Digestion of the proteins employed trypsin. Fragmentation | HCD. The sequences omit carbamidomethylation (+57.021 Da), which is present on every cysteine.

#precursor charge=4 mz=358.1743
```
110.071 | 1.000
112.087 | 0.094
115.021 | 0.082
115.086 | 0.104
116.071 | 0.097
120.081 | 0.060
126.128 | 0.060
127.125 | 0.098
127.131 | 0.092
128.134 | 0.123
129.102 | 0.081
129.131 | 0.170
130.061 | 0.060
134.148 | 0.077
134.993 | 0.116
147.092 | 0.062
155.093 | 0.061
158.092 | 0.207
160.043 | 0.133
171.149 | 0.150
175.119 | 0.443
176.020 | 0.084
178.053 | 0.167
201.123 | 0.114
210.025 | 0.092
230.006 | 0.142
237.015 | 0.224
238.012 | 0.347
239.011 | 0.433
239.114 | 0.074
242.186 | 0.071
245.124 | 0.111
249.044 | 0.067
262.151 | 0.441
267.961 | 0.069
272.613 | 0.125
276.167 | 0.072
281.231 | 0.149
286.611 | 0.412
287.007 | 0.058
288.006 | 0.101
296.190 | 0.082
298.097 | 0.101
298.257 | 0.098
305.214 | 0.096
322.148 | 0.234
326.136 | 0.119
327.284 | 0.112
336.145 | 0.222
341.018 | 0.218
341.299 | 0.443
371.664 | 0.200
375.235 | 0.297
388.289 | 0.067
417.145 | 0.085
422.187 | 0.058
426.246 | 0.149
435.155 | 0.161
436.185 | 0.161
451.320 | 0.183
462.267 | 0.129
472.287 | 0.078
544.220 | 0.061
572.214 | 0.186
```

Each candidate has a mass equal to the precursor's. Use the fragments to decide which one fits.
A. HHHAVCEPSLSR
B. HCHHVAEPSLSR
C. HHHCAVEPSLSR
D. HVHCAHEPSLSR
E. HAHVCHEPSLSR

B. In terms of matched b and y ions, the counts are 6 for A, 11 for B, 8 for C, 6 for D and 6 for E.

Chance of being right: 99%
Ions assigned:
m/z 110.071: immonium H
m/z 112.087: immonium R-NH3
m/z 158.092: y1-NH3
m/z 175.119: y1
m/z 201.123: internal SL
m/z 245.124: y2-NH3
m/z 262.151: y2
m/z 286.611: b4++
m/z 298.097: b2
m/z 336.145: b5++
m/z 371.664: b6++
m/z 375.235: y3
m/z 417.145: b3-H2O
m/z 435.155: b3
m/z 436.185: b7++
m/z 462.267: y4
m/z 544.220: a4
m/z 572.214: b4